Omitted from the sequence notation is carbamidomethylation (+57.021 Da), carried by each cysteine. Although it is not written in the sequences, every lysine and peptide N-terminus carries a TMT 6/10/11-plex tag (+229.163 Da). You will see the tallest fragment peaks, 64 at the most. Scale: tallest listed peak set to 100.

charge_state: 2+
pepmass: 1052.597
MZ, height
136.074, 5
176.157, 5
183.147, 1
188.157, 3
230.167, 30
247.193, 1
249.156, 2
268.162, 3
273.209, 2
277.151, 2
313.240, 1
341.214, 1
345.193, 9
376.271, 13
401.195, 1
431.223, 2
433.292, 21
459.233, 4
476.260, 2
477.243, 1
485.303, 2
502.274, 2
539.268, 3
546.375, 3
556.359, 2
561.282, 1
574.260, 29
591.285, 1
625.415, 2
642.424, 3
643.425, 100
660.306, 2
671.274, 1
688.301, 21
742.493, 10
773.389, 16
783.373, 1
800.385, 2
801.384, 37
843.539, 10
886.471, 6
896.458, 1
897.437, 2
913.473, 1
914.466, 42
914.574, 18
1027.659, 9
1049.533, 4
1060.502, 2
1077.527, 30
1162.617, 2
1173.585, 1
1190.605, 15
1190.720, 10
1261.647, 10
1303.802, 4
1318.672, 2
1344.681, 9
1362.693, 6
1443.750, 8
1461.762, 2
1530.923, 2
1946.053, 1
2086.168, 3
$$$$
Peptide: DNDNLIYIATVPLGK 99%
Modifications: only the fixed ones
Formula: C90[13C]8H160N20[15N]2O28
Theoretical neutral mass: 2103.1982 Da
Matched intensity: 92%
Backbone bonds with an ion: 14 of 14
Protein match: DnaJ homolog subfamily B member 13 (NEMVEDRAFT_v1g188073, A7SC61)
Position in protein: 220-234
Species: Nematostella vectensis
Observed mass: 2103.179 Da
Order taken from the database: none
Fragment annotation:
376.271	y1+
433.292	y2+
546.375	y3+
643.425	y4+
742.493	y5+
843.539	y6+
914.574	y7+
1027.659	y8+
1190.720	y9+
1303.802	y10+
1530.923	y12+
345.193	b1+
459.233	b2+
574.260	b3+
688.301	b4+
801.384	b5+
914.466	b6+
1077.527	b7+
1190.605	b8+
1261.647	b9+
1362.693	b10+
1461.762	b11+
625.415	y4-H2O+
671.274	b4-NH3+
783.373	b5-H2O+
896.458	b6-H2O+
897.437	b6-NH3+
1060.502	b7-NH3+
1173.585	b8-NH3+
1344.681	b10-H2O+
1443.750	b11-H2O+
660.306	a4+
773.389	a5+
886.471	a6+
1049.533	a7+
1162.617	a8+
249.156	int. IY-CO
268.162	int. PLG
277.151	int. IY
341.214	int. NLI
136.074	imm(Y)
230.167	intact tag

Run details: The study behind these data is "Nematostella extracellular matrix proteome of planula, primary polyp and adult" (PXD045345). The sample comes from Nematostella vectensis. Protease: trypsin. The instrument in this experiment was Q Exactive.